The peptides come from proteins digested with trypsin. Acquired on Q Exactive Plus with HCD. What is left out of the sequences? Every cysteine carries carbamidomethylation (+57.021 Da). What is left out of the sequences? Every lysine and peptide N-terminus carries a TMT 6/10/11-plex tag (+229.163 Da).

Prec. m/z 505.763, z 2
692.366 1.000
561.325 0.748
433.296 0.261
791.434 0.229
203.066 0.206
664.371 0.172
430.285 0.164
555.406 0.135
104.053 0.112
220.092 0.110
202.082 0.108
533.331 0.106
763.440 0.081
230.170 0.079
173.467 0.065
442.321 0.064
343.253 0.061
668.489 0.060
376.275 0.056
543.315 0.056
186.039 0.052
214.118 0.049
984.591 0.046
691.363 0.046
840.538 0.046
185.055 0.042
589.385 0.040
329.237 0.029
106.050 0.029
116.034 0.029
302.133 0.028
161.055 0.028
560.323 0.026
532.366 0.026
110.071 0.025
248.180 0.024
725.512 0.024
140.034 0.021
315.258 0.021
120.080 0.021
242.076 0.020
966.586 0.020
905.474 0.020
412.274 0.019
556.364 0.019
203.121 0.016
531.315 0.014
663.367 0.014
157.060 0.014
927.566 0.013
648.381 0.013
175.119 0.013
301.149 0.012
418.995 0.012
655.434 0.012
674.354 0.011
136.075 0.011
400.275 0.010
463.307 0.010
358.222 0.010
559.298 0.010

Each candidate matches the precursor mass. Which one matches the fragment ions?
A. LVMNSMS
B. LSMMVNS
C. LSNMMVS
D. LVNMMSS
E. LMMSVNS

B
The matched b and y ions number 4 for A, 8 for B, 4 for C, 5 for D and 6 for E.

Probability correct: 0.99
Interpreted peaks:
ion	m/z
y(1)	106.050
y(2)	220.092
b(1)	343.253
b(2)	430.285
b(3)	561.325
b(4)	692.366
b(5)	791.434
b(6)	905.474
y(2)-H2O	202.082
y(2)-NH3	203.066
y(3)-H2O	301.149
y(3)-NH3	302.133
b(2)-H2O	412.274
b(3)-H2O	543.315
b(4)-H2O	674.354
a(1)	315.258
a(3)	533.331
a(4)	664.371
a(5)	763.440
int(VN)	214.118
imm(M)	104.053
intact tag	230.170
Another precursor seems to contribute: VIILGDSGVGK (3+, m/z 505.99): y(1) 376.275, y(2) 433.296, b(2) 442.321, y(3) 532.366, b(3) 555.406, y(4) 589.385, b(4) 668.489, b(5) 725.512, b(6) 840.538, b(7) 927.566, b(8) 984.591